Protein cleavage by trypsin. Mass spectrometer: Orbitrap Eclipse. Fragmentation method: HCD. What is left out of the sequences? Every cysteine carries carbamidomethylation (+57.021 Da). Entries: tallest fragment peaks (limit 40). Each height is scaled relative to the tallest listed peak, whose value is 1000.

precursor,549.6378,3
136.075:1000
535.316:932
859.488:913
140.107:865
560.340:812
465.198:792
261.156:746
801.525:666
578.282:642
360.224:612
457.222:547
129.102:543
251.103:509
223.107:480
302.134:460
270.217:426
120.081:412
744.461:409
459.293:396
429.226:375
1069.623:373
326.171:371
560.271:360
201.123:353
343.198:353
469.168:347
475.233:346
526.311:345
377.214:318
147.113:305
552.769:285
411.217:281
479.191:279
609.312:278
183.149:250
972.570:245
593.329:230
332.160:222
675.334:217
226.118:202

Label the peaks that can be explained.
147.113: y1 +K, 261.156: y2 +N, 360.224: y3 +V, 459.293: y4 +V, 560.340: y5 +T, 744.461: y6 +K[Propionyl], 859.488: y7 +D, 972.570: y8 +L, 1069.623: y9 +P, 535.316: y9²⁺, 251.103: b2 +YS, 465.198: b4 +VD, 578.282: b5 +I, 675.334: b6 +P, 129.102: y1-H2O, 343.198: y3-NH3, 526.311: y9-H2O²⁺, 332.160: b3-H2O, 560.271: b5-H2O, 223.107: a2, 201.123: int. TV, 302.134: int. SVD, 326.171: int. DIP, 136.075: immonium Y

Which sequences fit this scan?
YSVDIPLDK[Propionyl]TVVNK 90%

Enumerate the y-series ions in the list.
y1, y2, y3, y4, y5, y6, y7, y8 and y9.